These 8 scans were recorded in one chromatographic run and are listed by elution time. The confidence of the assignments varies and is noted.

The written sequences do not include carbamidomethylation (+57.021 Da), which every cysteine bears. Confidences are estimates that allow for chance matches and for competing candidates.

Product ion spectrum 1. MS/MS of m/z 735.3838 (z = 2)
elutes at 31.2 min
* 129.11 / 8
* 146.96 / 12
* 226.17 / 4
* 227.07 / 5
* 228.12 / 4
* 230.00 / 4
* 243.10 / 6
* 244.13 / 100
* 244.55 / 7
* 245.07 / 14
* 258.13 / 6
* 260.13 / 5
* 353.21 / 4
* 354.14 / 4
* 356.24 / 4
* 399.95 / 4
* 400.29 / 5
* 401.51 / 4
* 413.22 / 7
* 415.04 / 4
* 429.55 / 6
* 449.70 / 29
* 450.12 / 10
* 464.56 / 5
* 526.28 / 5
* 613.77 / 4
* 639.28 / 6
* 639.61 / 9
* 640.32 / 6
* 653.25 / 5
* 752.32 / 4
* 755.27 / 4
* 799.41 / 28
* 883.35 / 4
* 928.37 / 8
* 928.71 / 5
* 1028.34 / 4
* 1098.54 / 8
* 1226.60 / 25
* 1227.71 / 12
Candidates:
  KVKDEN[+0.9840]NVVAQPQ: 0.65
  KVKDENN[+0.9840]VVAQPQ: 0.30
These differ only in where the modification sits.
Peak labels for the leading candidate:
* 129.11 / 8 y1-H2O
* 146.96 / 12 y1
* 226.17 / 4 y2-H2O
* 227.07 / 5 y2-NH3
* 228.12 / 4 ?
* 230.00 / 4 ?
* 243.10 / 6 ?
* 244.13 / 100 y2
* 244.55 / 7 ?
* 245.07 / 14 ?
* 258.13 / 6 ?
* 260.13 / 5 ?
* 353.21 / 4 ?
* 354.14 / 4 y3-H2O
* 356.24 / 4 b3
* 399.95 / 4 ?
* 400.29 / 5 ?
* 401.51 / 4 ?
* 413.22 / 7 ?
* 415.04 / 4 ?
* 429.55 / 6 ?
* 449.70 / 29 ?
* 450.12 / 10 ?
* 464.56 / 5 ?
* 526.28 / 5 ?
* 613.77 / 4 ?
* 639.28 / 6 ?
* 639.61 / 9 ?
* 640.32 / 6 ?
* 653.25 / 5 ?
* 752.32 / 4 ?
* 755.27 / 4 y7
* 799.41 / 28 ?
* 883.35 / 4 ?
* 928.37 / 8 b8
* 928.71 / 5 ?
* 1028.34 / 4 ?
* 1098.54 / 8 b10
* 1226.60 / 25 b11
* 1227.71 / 12 b11 isotope

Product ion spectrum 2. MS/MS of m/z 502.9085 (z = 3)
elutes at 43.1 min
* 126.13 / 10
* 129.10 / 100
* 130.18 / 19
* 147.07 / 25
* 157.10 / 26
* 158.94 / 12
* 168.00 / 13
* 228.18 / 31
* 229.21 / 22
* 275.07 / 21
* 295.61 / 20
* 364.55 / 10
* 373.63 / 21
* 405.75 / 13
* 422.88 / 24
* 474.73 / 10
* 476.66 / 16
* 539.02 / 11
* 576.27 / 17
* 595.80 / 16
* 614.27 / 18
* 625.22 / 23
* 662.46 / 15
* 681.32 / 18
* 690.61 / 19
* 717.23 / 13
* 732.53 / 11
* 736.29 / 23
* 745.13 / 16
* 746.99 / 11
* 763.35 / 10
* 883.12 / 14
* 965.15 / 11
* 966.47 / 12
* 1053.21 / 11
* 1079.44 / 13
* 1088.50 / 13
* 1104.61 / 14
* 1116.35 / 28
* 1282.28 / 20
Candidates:
  QKVQEMVDSN[+0.9840]EAK: 0.40
  QKVQ[+0.9840]EMVDSNEAK: 0.15
  something unlisted: 0.45
These differ only in where the modification sits.
Peak labels for the leading candidate:
* 126.13 / 10 ?
* 129.10 / 100 b2(2+) or y1-H2O
* 130.18 / 19 ?
* 147.07 / 25 y1
* 157.10 / 26 ?
* 158.94 / 12 ?
* 168.00 / 13 ?
* 228.18 / 31 ?
* 229.21 / 22 ?
* 275.07 / 21 y5(2+)
* 295.61 / 20 ?
* 364.55 / 10 ?
* 373.63 / 21 ?
* 405.75 / 13 ?
* 422.88 / 24 ?
* 474.73 / 10 ?
* 476.66 / 16 ?
* 539.02 / 11 ?
* 576.27 / 17 y10(2+)
* 595.80 / 16 ?
* 614.27 / 18 ?
* 625.22 / 23 ?
* 662.46 / 15 ?
* 681.32 / 18 ?
* 690.61 / 19 ?
* 717.23 / 13 ?
* 732.53 / 11 ?
* 736.29 / 23 ?
* 745.13 / 16 ?
* 746.99 / 11 ?
* 763.35 / 10 y7
* 883.12 / 14 ?
* 965.15 / 11 ?
* 966.47 / 12 ?
* 1053.21 / 11 ?
* 1079.44 / 13 ?
* 1088.50 / 13 ?
* 1104.61 / 14 ?
* 1116.35 / 28 ?
* 1282.28 / 20 ?

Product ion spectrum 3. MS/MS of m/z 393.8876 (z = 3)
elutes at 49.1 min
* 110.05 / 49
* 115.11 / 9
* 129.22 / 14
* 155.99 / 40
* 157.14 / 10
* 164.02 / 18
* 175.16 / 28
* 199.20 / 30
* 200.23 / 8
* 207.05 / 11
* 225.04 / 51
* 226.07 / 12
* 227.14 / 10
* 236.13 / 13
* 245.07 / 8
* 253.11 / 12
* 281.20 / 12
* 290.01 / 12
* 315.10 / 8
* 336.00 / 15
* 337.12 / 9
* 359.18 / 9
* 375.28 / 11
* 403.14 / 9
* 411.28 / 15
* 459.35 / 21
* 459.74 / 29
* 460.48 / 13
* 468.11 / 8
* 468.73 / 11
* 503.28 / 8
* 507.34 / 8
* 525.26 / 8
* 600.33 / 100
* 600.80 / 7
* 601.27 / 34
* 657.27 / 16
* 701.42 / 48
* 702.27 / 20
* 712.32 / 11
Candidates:
  IIN[+0.9840]HTPQLSR: 0.80
  IINHTPQ[+0.9840]LSR: 0.15
These differ only in where the modification sits.
Peak labels for the leading candidate:
* 110.05 / 49 imm(H)
* 115.11 / 9 ?
* 129.22 / 14 ?
* 155.99 / 40 ?
* 157.14 / 10 ?
* 164.02 / 18 ?
* 175.16 / 28 y1
* 199.20 / 30 a2
* 200.23 / 8 ?
* 207.05 / 11 ?
* 225.04 / 51 ?
* 226.07 / 12 ?
* 227.14 / 10 ?
* 236.13 / 13 ?
* 245.07 / 8 y2-NH3
* 253.11 / 12 ?
* 281.20 / 12 ?
* 290.01 / 12 ?
* 315.10 / 8 ?
* 336.00 / 15 ?
* 337.12 / 9 ?
* 359.18 / 9 ?
* 375.28 / 11 y3
* 403.14 / 9 b7(2+)
* 411.28 / 15 ?
* 459.35 / 21 ?
* 459.74 / 29 b8(2+)
* 460.48 / 13 ?
* 468.11 / 8 y8-H2O(2+)
* 468.73 / 11 ?
* 503.28 / 8 y4
* 507.34 / 8 ?
* 525.26 / 8 ?
* 600.33 / 100 y5
* 600.80 / 7 ?
* 601.27 / 34 ?
* 657.27 / 16 ?
* 701.42 / 48 y6
* 702.27 / 20 y6 isotope
* 712.32 / 11 ?

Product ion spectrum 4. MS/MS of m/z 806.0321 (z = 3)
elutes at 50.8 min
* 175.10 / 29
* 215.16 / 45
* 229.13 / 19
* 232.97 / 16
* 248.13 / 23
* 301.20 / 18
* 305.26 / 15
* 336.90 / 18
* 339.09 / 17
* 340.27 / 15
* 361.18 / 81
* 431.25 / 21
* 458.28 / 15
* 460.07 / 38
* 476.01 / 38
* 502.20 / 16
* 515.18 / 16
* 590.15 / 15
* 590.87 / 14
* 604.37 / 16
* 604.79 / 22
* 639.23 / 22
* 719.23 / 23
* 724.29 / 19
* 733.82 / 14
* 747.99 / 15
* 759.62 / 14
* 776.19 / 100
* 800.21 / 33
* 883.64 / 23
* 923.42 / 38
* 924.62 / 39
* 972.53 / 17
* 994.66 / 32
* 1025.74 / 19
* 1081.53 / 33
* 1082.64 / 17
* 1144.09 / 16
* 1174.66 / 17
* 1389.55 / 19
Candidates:
  ELNYKHKDGSYSAFGDQN[+0.9840]GER: 0.98
Peak labels:
* 175.10 / 29 y1
* 215.16 / 45 a2
* 229.13 / 19 ?
* 232.97 / 16 ?
* 248.13 / 23 ?
* 301.20 / 18 ?
* 305.26 / 15 ?
* 336.90 / 18 ?
* 339.09 / 17 b3-H2O
* 340.27 / 15 ?
* 361.18 / 81 y3
* 431.25 / 21 ?
* 458.28 / 15 y4-H2O
* 460.07 / 38 ?
* 476.01 / 38 y4
* 502.20 / 16 b4-H2O
* 515.18 / 16 b8(2+)
* 590.15 / 15 ?
* 590.87 / 14 ?
* 604.37 / 16 y5
* 604.79 / 22 ?
* 639.23 / 22 ?
* 719.23 / 23 y6
* 724.29 / 19 ?
* 733.82 / 14 ?
* 747.99 / 15 ?
* 759.62 / 14 ?
* 776.19 / 100 y7
* 800.21 / 33 precursor-H2O(3+)
* 883.64 / 23 ?
* 923.42 / 38 y8
* 924.62 / 39 ?
* 972.53 / 17 ?
* 994.66 / 32 y9
* 1025.74 / 19 ?
* 1081.53 / 33 y10
* 1082.64 / 17 y10 isotope
* 1144.09 / 16 y20(2+)
* 1174.66 / 17 ?
* 1389.55 / 19 ?

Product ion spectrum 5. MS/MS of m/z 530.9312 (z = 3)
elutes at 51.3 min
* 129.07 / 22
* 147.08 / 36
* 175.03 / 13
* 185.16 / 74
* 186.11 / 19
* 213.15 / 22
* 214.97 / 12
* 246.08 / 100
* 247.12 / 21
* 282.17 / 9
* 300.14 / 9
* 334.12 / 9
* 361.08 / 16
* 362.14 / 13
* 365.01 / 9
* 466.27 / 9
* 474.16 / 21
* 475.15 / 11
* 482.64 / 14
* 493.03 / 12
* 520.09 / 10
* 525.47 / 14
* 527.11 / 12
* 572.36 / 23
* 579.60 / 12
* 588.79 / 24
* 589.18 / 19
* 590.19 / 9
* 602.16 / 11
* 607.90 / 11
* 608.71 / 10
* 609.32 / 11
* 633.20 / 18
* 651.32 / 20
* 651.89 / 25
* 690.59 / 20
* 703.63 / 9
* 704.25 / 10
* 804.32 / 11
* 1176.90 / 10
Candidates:
  LVDSPDCTTKIN[+0.9840]AR: 0.98
Peak labels:
* 129.07 / 22 ?
* 147.08 / 36 ?
* 175.03 / 13 y1
* 185.16 / 74 a2
* 186.11 / 19 ?
* 213.15 / 22 b2
* 214.97 / 12 ?
* 246.08 / 100 y2
* 247.12 / 21 ?
* 282.17 / 9 ?
* 300.14 / 9 a3
* 334.12 / 9 ?
* 361.08 / 16 y3
* 362.14 / 13 ?
* 365.01 / 9 ?
* 466.27 / 9 ?
* 474.16 / 21 y4
* 475.15 / 11 ?
* 482.64 / 14 y8(2+)
* 493.03 / 12 ?
* 520.09 / 10 ?
* 525.47 / 14 ?
* 527.11 / 12 ?
* 572.36 / 23 ?
* 579.60 / 12 ?
* 588.79 / 24 y10(2+)
* 589.18 / 19 ?
* 590.19 / 9 ?
* 602.16 / 11 y5
* 607.90 / 11 ?
* 608.71 / 10 ?
* 609.32 / 11 ?
* 633.20 / 18 ?
* 651.32 / 20 ?
* 651.89 / 25 ?
* 690.59 / 20 ?
* 703.63 / 9 ?
* 704.25 / 10 ?
* 804.32 / 11 y7
* 1176.90 / 10 ?

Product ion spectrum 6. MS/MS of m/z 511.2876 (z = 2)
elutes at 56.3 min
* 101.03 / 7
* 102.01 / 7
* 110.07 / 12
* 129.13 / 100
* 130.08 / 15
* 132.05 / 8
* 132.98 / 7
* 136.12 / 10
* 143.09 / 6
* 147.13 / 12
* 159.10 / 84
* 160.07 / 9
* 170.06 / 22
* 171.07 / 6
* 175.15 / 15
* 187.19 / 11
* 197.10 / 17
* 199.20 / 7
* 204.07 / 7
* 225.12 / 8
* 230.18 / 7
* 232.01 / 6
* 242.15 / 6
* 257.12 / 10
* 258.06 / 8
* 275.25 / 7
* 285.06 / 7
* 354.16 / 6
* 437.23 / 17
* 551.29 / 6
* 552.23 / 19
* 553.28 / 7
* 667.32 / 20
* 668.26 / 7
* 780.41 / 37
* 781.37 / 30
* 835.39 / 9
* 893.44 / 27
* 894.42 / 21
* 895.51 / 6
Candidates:
  KLIN[+0.9840]DYVR: 0.90
Peak labels:
* 101.03 / 7 a1
* 102.01 / 7 ?
* 110.07 / 12 ?
* 129.13 / 100 ?
* 130.08 / 15 ?
* 132.05 / 8 ?
* 132.98 / 7 ?
* 136.12 / 10 imm(Y)
* 143.09 / 6 ?
* 147.13 / 12 ?
* 159.10 / 84 ?
* 160.07 / 9 ?
* 170.06 / 22 ?
* 171.07 / 6 ?
* 175.15 / 15 y1
* 187.19 / 11 ?
* 197.10 / 17 ?
* 199.20 / 7 ?
* 204.07 / 7 ?
* 225.12 / 8 b2-NH3
* 230.18 / 7 ?
* 232.01 / 6 ?
* 242.15 / 6 b2
* 257.12 / 10 y2-NH3
* 258.06 / 8 ?
* 275.25 / 7 ?
* 285.06 / 7 ?
* 354.16 / 6 ?
* 437.23 / 17 y3
* 551.29 / 6 ?
* 552.23 / 19 y4
* 553.28 / 7 y4 isotope
* 667.32 / 20 y5
* 668.26 / 7 y5 isotope
* 780.41 / 37 y6
* 781.37 / 30 ?
* 835.39 / 9 ?
* 893.44 / 27 y7
* 894.42 / 21 ?
* 895.51 / 6 ?

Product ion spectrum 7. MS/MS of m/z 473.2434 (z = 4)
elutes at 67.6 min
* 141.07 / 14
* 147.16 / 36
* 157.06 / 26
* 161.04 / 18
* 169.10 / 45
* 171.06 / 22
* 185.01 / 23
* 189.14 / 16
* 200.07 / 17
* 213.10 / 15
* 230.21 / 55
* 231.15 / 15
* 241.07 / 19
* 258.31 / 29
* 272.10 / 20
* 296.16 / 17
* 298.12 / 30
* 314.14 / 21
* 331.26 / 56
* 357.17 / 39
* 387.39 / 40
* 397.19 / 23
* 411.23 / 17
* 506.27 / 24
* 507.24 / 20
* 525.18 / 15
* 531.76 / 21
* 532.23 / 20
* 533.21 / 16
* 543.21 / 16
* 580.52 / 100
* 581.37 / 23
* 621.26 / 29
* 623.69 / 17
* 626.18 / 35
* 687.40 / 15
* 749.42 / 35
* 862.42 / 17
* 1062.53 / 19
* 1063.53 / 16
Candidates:
  TKTPN[+0.9840]TSPAELKDMVEK: 0.95
Peak labels:
* 141.07 / 14 ?
* 147.16 / 36 y1
* 157.06 / 26 ?
* 161.04 / 18 ?
* 169.10 / 45 ?
* 171.06 / 22 ?
* 185.01 / 23 ?
* 189.14 / 16 ?
* 200.07 / 17 ?
* 213.10 / 15 b2-NH3
* 230.21 / 55 b2
* 231.15 / 15 ?
* 241.07 / 19 ?
* 258.31 / 29 ?
* 272.10 / 20 b5(2+)
* 296.16 / 17 ?
* 298.12 / 30 ?
* 314.14 / 21 ?
* 331.26 / 56 b3
* 357.17 / 39 ?
* 387.39 / 40 y10(3+)
* 397.19 / 23 ?
* 411.23 / 17 b4-NH3
* 506.27 / 24 y4
* 507.24 / 20 ?
* 525.18 / 15 ?
* 531.76 / 21 y9(2+)
* 532.23 / 20 ?
* 533.21 / 16 ?
* 543.21 / 16 b5
* 580.52 / 100 y10(2+)
* 581.37 / 23 ?
* 621.26 / 29 y5
* 623.69 / 17 y11(2+)
* 626.18 / 35 ?
* 687.40 / 15 ?
* 749.42 / 35 y6
* 862.42 / 17 y7
* 1062.53 / 19 y9
* 1063.53 / 16 y9 isotope

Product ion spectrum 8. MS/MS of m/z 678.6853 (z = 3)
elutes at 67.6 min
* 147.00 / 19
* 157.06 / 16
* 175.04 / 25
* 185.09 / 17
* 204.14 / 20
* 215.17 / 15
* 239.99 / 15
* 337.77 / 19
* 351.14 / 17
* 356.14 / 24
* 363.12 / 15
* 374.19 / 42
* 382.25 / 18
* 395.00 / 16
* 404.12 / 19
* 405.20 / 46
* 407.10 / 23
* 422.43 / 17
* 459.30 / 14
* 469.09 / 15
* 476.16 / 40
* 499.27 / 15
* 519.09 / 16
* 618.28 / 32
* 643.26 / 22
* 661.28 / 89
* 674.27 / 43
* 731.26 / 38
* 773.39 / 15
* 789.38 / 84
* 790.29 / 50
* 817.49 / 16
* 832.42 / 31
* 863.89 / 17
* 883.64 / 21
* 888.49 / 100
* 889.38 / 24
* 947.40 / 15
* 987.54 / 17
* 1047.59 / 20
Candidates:
  FAHYVITSQVVN[+0.9840]NADKAR: 0.98
Peak labels:
* 147.00 / 19 ?
* 157.06 / 16 y1-H2O
* 175.04 / 25 y1
* 185.09 / 17 ?
* 204.14 / 20 ?
* 215.17 / 15 ?
* 239.99 / 15 ?
* 337.77 / 19 y6(2+)
* 351.14 / 17 ?
* 356.14 / 24 b3
* 363.12 / 15 ?
* 374.19 / 42 y3
* 382.25 / 18 ?
* 395.00 / 16 ?
* 404.12 / 19 ?
* 405.20 / 46 ?
* 407.10 / 23 ?
* 422.43 / 17 ?
* 459.30 / 14 ?
* 469.09 / 15 ?
* 476.16 / 40 ?
* 499.27 / 15 ?
* 519.09 / 16 b4
* 618.28 / 32 b5
* 643.26 / 22 y12-H2O(2+)
* 661.28 / 89 ?
* 674.27 / 43 y6
* 731.26 / 38 b6
* 773.39 / 15 b14(2+)
* 789.38 / 84 y7
* 790.29 / 50 y7 isotope
* 817.49 / 16 ?
* 832.42 / 31 b7
* 863.89 / 17 ?
* 883.64 / 21 ?
* 888.49 / 100 y8
* 889.38 / 24 y8 isotope
* 947.40 / 15 ?
* 987.54 / 17 y9
* 1047.59 / 20 b9

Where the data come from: The biological material was derived from Mus musculus. Proteins were digested with trypsin. Fragment m/z values are accurate only to about 0.5.